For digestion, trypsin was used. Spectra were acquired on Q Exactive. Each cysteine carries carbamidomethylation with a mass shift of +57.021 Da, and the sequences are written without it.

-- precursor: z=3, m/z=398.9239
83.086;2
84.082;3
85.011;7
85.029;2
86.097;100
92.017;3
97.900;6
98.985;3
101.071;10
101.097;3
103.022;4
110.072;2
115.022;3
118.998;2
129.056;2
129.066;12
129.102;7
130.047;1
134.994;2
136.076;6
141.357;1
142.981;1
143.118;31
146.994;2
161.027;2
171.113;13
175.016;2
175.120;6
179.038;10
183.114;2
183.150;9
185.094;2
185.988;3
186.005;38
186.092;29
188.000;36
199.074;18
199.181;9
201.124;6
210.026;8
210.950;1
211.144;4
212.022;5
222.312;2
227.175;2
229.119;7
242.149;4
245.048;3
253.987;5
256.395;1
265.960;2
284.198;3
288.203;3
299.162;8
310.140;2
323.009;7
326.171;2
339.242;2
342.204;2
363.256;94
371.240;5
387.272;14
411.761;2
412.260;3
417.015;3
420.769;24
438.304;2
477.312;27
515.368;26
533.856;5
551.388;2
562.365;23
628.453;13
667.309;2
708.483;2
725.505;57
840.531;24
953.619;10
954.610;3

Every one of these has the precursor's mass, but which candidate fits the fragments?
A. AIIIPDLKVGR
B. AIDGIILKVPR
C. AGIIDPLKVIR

C, AGIIDPLKVIR.

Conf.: high
Fragment matches: 84.082 is imm. K-17 | 86.097 is imm. L/I | 101.071 is a2 | 129.066 is b2 | 143.118 is GI-28 internal | 171.113 is GI internal | 175.120 is y1 | 183.150 is PL-28 internal | 199.181 is II-28 internal | 201.124 is ID-28 internal | 211.144 is PL internal | 227.175 is II internal | 229.119 is ID internal | 242.149 is b3 | 284.198 is GII internal | 288.203 is y2 | 326.171 is IDP internal | 339.242 is PLK internal | 342.204 is IID internal | 363.256 is y6(2+) | 387.272 is y3 | 411.761 is y7-18(2+) | 412.260 is y7-17(2+) | 420.769 is y7(2+) | 477.312 is y8(2+) | 515.368 is y4 | 533.856 is y9(2+) | 562.365 is y10(2+) | 628.453 is y5 | 708.483 is y6-17 | 725.505 is y6 | 840.531 is y7 | 953.619 is y8